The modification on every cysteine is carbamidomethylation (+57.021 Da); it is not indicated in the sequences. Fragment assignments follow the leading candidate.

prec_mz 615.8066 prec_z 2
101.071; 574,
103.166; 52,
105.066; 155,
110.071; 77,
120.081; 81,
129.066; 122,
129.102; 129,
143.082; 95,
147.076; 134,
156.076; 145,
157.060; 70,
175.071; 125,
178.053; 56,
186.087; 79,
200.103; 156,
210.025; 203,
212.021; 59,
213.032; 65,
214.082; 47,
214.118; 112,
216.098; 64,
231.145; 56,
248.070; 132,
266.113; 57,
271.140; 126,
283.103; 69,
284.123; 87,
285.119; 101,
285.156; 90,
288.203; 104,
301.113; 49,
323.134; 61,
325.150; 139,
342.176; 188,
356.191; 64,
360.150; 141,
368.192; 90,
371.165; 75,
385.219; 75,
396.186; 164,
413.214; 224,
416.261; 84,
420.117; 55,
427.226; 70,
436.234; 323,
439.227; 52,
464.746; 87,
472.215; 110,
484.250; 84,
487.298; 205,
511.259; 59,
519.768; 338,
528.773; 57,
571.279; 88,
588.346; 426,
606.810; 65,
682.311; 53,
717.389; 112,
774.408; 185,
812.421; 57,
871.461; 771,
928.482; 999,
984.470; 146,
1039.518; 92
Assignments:
m/z 288.203: y2
m/z 416.261: y3
m/z 487.298: y4
m/z 588.346: y5
m/z 717.389: y6
m/z 774.408: y7
m/z 871.461: y8
m/z 436.234: y8^2+
m/z 928.482: y9
m/z 464.746: y9^2+
m/z 528.773: y10^2+
m/z 175.071: b2
m/z 360.150: b4
m/z 427.226: y8-H2O^2+
m/z 1039.518: y10-NH3
m/z 519.768: y10-H2O^2+
m/z 157.060: b2-H2O
m/z 285.119: b3-H2O
m/z 147.076: a2
m/z 186.087: QG internal
m/z 200.103: AQ internal
m/z 216.098: SQ internal
m/z 266.113: PGE-H2O internal
m/z 284.123: PGE internal
m/z 101.071: Q immonium
Top candidate: SSQGPGETAQRL (99%)
PTMs: none
Explained intensity: 59%
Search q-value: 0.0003
Organism: Homo sapiens
Precursor neutral mass: 1229.599 Da
Order not fixed by the main ion series: R11-L12

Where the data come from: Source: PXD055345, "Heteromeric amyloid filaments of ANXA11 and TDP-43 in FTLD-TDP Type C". Organism: Homo sapiens. Sarkosyl-insoluble filaments were extracted from cortex of individuals with FTLD-TDP Type C and analysed by chymotryptic peptide mass spectrometry. The aim was to identify the proteins that make up the filaments, including ANXA11 together with TDP-43. Runs are STAGE-tip peptide fractions from two individuals. The sample: material: prefrontal cortex, sarkosyl-insoluble filament extract; clinical group: FTLD-TDP type C; extract: sarkosyl-insoluble, chymotrypsin digest; fraction: 1. Proteins were cut into peptides with chymotrypsin. Acquisition details: instrument Q Exactive Plus, fragmentation HCD.